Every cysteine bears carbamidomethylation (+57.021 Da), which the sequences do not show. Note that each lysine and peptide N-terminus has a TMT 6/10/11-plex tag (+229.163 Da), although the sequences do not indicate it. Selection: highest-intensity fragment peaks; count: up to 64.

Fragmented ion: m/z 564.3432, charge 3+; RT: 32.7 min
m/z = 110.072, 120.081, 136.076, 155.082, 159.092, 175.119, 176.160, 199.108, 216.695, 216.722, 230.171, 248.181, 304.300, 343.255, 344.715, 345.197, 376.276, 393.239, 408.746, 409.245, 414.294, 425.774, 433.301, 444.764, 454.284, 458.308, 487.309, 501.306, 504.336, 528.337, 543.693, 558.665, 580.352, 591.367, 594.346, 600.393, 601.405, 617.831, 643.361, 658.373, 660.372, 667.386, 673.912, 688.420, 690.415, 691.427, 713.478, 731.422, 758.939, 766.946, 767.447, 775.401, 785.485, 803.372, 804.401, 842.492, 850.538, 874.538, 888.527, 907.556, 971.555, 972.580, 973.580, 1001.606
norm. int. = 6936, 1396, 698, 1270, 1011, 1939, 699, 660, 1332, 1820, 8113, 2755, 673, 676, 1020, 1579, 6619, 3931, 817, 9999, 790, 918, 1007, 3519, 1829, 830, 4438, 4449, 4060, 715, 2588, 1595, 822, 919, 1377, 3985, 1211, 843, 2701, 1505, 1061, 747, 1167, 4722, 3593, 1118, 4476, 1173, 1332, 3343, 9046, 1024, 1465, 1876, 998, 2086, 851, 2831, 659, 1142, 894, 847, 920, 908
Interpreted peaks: {"y1": 376.276, "y2": 504.336, "y3": 690.415, "y5": 874.538, "y7^2": 673.912, "b1": 345.197, "b3^2": 409.245, "b4": 888.527, "b4^2": 444.764, "b5": 1001.606, "b5^2": 501.306, "b6^2": 594.346, "b7^2": 658.373, "y2-NH3": 487.309, "y4-H2O": 785.485, "y6-H2O": 971.555, "p-NH3^3": 558.665, "W immonium": 159.092, "intact tag": 230.171}
ID: DKDALWQK
Certainty: 0.99
Molecular formula: C69[13C]12H130N15[15N]3O20
Precursor error: +3.3 ppm
Matched intensity: 42%
Cleavages seen: 6 of 7
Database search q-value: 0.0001
Organism: Rattus norvegicus
Observed mass: 1690.008 Da
Order taken from the database: K2-D3

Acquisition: The sample was obtained from Rattus norvegicus. Sample conditions: material: adenohypophysis; multiplexed conditions: negative control and GnRH (gonadorelin) treated. Digestion: trypsin. The instrument in this experiment was Q Exactive HF; ions were fragmented by HCD.